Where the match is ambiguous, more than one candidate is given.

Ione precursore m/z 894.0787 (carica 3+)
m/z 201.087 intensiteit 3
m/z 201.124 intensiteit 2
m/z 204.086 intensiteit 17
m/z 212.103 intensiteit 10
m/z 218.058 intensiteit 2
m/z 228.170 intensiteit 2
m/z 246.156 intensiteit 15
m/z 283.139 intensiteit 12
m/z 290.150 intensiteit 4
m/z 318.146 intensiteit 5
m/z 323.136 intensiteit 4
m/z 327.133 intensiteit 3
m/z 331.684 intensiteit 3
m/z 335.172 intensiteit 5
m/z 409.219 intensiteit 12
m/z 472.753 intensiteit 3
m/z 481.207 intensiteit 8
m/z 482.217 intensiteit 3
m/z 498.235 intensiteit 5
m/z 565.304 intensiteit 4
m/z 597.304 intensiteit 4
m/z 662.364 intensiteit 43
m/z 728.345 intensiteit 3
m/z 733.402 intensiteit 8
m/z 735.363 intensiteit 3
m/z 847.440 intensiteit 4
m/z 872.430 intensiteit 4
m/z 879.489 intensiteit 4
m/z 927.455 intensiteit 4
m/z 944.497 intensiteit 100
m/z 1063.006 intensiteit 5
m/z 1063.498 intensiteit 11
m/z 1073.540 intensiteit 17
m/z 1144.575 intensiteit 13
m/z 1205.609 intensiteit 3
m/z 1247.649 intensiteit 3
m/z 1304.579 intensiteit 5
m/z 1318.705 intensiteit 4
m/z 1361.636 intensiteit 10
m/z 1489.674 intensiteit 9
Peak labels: 246.156 [y2+], 409.219 [y3+], 565.304 [y5+], 662.364 [y6+], 331.684 [y6++], 733.402 [y7+], 847.440 [y8+], 944.497 [y9+], 472.753 [y9++], 1073.540 [y10+], 1144.575 [y11+], 1361.636 [y13+], 1489.674 [y15+], 335.172 [b2+], 498.235 [b3+], 597.304 [b4+], 728.345 [b5+], 318.146 [b2-NH3+], 481.207 [b3-NH3+], 290.150 [b4-H2O++], 201.087 [internal-AE], 212.103 [internal-PN], 218.058 [internal-GC[Carbamidomethyl]], 283.139 [internal-PNA], 327.133 [internal-YY]
Peptide call: K[Carbamyl]YYVMGATSFGAGC[Carbamidomethyl]AEPNAPGVYAR, probability 70%; else [Carbamyl]-KYYVMGATSFGAGC[Carbamidomethyl]AEPNAPGVYAR, probability 20%
Species: Dreissena polymorpha

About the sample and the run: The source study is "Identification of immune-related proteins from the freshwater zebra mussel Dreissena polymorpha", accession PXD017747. The sample is from Dreissena polymorpha. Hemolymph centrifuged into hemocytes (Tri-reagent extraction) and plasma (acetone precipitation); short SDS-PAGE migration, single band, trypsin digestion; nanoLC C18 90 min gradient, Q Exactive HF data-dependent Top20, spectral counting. Proteins were digested with trypsin. Instrument = Q Exactive HF.